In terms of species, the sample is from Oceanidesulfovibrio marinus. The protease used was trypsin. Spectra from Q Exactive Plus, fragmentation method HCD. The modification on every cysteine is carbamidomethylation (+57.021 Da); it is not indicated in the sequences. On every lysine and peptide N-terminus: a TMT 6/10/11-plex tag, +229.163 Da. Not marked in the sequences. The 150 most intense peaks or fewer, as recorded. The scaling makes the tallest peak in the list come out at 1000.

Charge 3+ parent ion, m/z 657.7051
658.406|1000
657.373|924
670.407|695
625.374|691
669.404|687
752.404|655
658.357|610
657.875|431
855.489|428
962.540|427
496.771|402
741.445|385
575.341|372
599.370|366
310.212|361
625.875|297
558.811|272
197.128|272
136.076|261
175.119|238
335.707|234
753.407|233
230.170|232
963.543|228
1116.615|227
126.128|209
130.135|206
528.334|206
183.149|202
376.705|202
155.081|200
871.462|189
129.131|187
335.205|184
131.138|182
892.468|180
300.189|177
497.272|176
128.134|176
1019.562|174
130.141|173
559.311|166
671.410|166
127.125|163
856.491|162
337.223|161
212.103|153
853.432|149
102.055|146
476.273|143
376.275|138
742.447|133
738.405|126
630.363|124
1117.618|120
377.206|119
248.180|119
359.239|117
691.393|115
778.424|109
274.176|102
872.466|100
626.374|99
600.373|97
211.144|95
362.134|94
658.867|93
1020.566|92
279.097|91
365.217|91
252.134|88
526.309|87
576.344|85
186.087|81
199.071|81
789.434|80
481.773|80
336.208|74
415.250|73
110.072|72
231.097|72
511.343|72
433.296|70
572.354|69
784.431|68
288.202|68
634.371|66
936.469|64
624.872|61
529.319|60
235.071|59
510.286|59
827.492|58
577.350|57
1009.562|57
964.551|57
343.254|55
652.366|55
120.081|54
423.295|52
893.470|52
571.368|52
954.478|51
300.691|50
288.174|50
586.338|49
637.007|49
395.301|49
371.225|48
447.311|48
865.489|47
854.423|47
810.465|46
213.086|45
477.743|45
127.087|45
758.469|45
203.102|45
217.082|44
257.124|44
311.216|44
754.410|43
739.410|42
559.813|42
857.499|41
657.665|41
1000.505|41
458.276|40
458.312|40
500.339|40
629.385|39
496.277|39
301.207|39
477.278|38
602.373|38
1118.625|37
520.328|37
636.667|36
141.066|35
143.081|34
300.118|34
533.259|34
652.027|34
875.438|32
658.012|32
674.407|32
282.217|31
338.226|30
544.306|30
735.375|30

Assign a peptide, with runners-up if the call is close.
  ANLAAANPGPLPETHLR [high, 99%]

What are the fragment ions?
102.055 is Imm-E | 110.072 is Imm-H | 126.128 is tag reporter | 127.125 is tag reporter | 128.134 is tag reporter | 129.131 is tag reporter | 130.135 is tag reporter | 130.141 is tag reporter | 131.138 is tag reporter | 175.119 is y1 | 230.170 is tag ion | 252.134 is int. PGP | 257.124 is int. AAN | 288.202 is y2 | 301.207 is b1 | 365.217 is int. PGPL | 376.705 is y6^2+ | 377.206 is y6^2+ 13C | 415.250 is b2 | 481.773 is y8^2+ | 500.339 is a3 | 510.286 is y9^2+ | 526.309 is y4 | 528.334 is b3 | 558.811 is y10^2+ | 559.311 is y10^2+ 13C | 559.813 is y10^2+ 13C2 | 599.370 is b4 | 600.373 is b4 13C | 652.027 is precursor-NH3^3+ | 652.366 is precursor-NH3^3+ 13C | 670.407 is b5 | 671.410 is b5 13C | 735.375 is y6-NH3 | 741.445 is b6 | 742.447 is b6 13C | 752.404 is y6 | 753.407 is y6 13C | 754.410 is y6 13C2 | 827.492 is a7 | 855.489 is b7 | 856.491 is b7 13C | 857.499 is b7 13C2 | 865.489 is y7 | 962.540 is y8 | 963.543 is y8 13C | 964.551 is y8 13C2 | 1009.562 is b9 | 1019.562 is y9 | 1020.566 is y9 13C | 1116.615 is y10 | 1117.618 is y10 13C | 1118.625 is y10 13C2

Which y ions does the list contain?
y1, y2, y4, y6, y7, y8, y9 and y10.

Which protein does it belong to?
Bifunctional chorismate mutase/prephenate dehydratase (pheA, A0ABX6NGV6), residues 72 to 88; the same sequence is also encoded elsewhere (other genes: 1).

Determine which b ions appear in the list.
b1, b2, b3, b4, b5, b6, b7 and b9.

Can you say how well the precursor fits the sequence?
The deviation from the calculated m/z of 657.7040 is +1.7 ppm.